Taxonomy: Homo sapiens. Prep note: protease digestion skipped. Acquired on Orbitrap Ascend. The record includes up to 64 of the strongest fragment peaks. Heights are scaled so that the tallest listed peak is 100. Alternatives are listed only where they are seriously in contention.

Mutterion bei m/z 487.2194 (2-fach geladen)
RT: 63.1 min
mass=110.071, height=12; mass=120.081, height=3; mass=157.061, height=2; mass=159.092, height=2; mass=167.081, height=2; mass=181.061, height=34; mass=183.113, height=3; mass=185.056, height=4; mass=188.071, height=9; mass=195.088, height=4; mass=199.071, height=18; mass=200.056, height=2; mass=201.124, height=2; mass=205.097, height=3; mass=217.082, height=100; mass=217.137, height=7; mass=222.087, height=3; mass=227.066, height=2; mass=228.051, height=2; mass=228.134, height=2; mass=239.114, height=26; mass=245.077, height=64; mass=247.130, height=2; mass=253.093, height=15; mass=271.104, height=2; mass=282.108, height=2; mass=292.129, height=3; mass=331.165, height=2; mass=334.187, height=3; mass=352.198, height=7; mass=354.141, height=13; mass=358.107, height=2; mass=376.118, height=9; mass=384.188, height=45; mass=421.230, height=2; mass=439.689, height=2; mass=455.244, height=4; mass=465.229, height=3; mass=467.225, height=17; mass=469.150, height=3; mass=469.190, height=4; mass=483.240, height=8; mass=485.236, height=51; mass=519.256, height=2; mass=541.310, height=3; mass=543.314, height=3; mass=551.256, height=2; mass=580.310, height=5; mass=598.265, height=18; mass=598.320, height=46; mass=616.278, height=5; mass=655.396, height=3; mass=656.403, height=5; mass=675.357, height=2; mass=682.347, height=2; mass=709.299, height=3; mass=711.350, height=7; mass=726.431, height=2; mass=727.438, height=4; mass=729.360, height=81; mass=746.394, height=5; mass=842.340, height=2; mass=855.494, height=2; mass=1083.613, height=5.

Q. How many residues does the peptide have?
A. 8 residues.

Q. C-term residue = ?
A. The residue is leucine or isoleucine (L/I).

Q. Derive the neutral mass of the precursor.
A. 972.424 Da; that is (m/z − 1.00728) times 2.

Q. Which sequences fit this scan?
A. DEMLTHDI
Match confidence: very high, 99%

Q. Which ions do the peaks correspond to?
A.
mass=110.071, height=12 [Imm-H]; mass=120.081, height=3 [?]; mass=157.061, height=2 [?]; mass=159.092, height=2 [?]; mass=167.081, height=2 [?]; mass=181.061, height=34 [?]; mass=183.113, height=3 [?]; mass=185.056, height=4 [?]; mass=188.071, height=9 [?]; mass=195.088, height=4 [?]; mass=199.071, height=18 [?]; mass=200.056, height=2 [?]; mass=201.124, height=2 [?]; mass=205.097, height=3 [?]; mass=217.082, height=100 [a2]; mass=217.137, height=7 [?]; mass=222.087, height=3 [?]; mass=227.066, height=2 [b2-H2O]; mass=228.051, height=2 [?]; mass=228.134, height=2 [?]; mass=239.114, height=26 [internal TH]; mass=245.077, height=64 [b2]; mass=247.130, height=2 [y2]; mass=253.093, height=15 [internal HD]; mass=271.104, height=2 [?]; mass=282.108, height=2 [?]; mass=292.129, height=3 [?]; mass=331.165, height=2 [?]; mass=334.187, height=3 [internal LTH-H2O]; mass=352.198, height=7 [internal LTH]; mass=354.141, height=13 [internal THD]; mass=358.107, height=2 [b3-H2O]; mass=376.118, height=9 [b3]; mass=384.188, height=45 [y3]; mass=421.230, height=2 [?]; mass=439.689, height=2 [?]; mass=455.244, height=4 [?]; mass=465.229, height=3 [?]; mass=467.225, height=17 [y4-H2O]; mass=469.150, height=3 [?]; mass=469.190, height=4 [?]; mass=483.240, height=8 [internal MLTH]; mass=485.236, height=51 [y4]; mass=519.256, height=2 [?]; mass=541.310, height=3 [?]; mass=543.314, height=3 [?]; mass=551.256, height=2 [?]; mass=580.310, height=5 [y5-H2O]; mass=598.265, height=18 [?]; mass=598.320, height=46 [y5]; mass=616.278, height=5 [?]; mass=655.396, height=3 [?]; mass=656.403, height=5 [?]; mass=675.357, height=2 [?]; mass=682.347, height=2 [?]; mass=709.299, height=3 [b6-H2O]; mass=711.350, height=7 [y6-H2O]; mass=726.431, height=2 [?]; mass=727.438, height=4 [?]; mass=729.360, height=81 [y6]; mass=746.394, height=5 [?]; mass=842.340, height=2 [b7]; mass=855.494, height=2 [?]; mass=1083.613, height=5 [?].

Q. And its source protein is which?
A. EH domain-containing protein 2 (EHD2, Q9NZN4), residues 383 to 390.

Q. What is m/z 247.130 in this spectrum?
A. The peak at m/z 247.130 comes from y2, that is, the last 2 residues (DI), charge 1+.

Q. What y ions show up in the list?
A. y2, y3, y4, y5 and y6.

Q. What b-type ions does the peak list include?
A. b2, b3 and b7.